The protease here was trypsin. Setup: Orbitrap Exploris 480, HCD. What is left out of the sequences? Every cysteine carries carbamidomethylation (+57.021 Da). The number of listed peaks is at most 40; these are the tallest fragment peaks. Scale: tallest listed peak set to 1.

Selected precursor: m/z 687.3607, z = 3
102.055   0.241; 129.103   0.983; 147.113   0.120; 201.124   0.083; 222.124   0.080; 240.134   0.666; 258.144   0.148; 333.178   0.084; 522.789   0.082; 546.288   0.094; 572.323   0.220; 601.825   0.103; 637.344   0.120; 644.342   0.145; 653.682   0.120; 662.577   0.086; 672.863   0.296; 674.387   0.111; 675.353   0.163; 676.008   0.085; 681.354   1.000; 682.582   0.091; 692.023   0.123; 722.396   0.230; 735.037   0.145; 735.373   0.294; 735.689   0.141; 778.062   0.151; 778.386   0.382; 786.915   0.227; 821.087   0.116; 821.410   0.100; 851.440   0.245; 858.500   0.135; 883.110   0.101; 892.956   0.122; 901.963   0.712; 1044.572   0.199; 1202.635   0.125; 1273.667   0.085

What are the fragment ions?
y1+: 147.11
y3+: 333.18
y5+: 546.29
y6+: 674.39
y8+: 858.50
y10+: 1044.57
y10++: 522.79
y12+: 1202.64
y12++: 601.83
y13+: 1273.67
y13++: 637.34
y14++: 672.86
y15++: 722.40
y16++: 786.92
y17++: 851.44
y18++: 901.96
y19+++: 644.34
b2+: 258.14
b18++: 892.96
y1-H2O+: 129.10
b2-H2O+: 240.13
a1+: 102.06
p-H2O+++: 681.35

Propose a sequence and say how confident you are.
EKTEEVAASAGEALKNVGEK (prob. 99%)